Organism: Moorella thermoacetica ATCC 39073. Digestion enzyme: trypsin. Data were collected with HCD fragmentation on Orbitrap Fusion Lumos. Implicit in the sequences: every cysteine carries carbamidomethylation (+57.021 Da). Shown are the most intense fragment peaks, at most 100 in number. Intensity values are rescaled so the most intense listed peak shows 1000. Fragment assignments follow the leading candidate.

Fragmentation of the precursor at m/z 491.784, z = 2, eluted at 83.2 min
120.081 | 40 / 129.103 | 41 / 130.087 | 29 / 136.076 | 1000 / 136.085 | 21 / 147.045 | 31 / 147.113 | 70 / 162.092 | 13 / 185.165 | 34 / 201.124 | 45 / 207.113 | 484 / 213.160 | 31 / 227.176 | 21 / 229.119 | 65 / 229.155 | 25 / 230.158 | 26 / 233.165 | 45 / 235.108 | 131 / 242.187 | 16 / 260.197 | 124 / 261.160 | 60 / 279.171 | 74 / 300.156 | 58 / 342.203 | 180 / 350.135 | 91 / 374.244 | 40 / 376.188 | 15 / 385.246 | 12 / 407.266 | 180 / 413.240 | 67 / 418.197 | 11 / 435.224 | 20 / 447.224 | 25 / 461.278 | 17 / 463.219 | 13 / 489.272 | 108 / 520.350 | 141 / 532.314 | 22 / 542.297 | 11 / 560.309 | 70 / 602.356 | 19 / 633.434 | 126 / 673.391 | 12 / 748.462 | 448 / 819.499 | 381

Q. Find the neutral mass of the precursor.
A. 981.553 Da, the result of (m/z minus 1.00728) times 2.

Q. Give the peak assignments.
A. 147.113 (y1); 260.197 (y2); 407.266 (y3); 520.350 (y4); 633.434 (y5); 748.462 (y6); 819.499 (y7); 235.108 (b2); 350.135 (b3); 463.219 (b4); 129.103 (y1-H2O); 130.087 (y1-NH3); 242.187 (y2-H2O); 207.113 (a2); 435.224 (a4); 201.124 (DI-CO internal); 227.176 (IL internal); 229.119 (DI internal); 233.165 (LF-CO internal); 261.160 (LF internal); 300.156 (ADI internal); 342.203 (DIL internal); 374.244 (ILF internal); 413.240 (ADIL internal); 489.272 (DILF internal); 120.081 (imm. F); 136.076 (imm. Y)

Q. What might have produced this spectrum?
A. YADILFLK, 0.99